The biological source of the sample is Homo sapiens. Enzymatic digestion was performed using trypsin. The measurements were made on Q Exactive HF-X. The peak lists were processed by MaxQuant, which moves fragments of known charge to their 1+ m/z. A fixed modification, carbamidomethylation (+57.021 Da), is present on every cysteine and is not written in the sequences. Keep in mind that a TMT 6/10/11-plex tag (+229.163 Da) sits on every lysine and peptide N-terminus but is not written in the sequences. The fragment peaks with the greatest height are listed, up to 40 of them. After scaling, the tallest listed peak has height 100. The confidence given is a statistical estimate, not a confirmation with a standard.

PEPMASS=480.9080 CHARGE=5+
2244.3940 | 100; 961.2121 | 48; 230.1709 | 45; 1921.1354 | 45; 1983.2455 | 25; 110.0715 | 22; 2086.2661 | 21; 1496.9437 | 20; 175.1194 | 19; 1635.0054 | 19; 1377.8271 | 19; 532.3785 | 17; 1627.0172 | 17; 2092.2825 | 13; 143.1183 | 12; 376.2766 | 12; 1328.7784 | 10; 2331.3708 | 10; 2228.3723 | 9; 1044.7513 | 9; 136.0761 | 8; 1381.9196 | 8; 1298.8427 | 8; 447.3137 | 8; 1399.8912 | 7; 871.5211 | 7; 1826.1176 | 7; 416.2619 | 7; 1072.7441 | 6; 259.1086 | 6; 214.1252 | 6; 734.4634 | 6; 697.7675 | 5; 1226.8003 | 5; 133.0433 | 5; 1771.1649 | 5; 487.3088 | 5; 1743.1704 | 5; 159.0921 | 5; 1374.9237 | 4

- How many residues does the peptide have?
  It has 12 residues.

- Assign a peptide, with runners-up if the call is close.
  KQKPETLNLEKR - 0.99

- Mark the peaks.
  175.12 -> y(1) | 532.38 -> y(2) | 1328.78 -> y(9) | 1072.74 -> b(3) | 1298.84 -> b(5) | 1399.89 -> b(6) | 1627.02 -> b(8) | 871.52 -> y(5)-NH3 | 1044.75 -> a(3) | 230.17 -> intact tag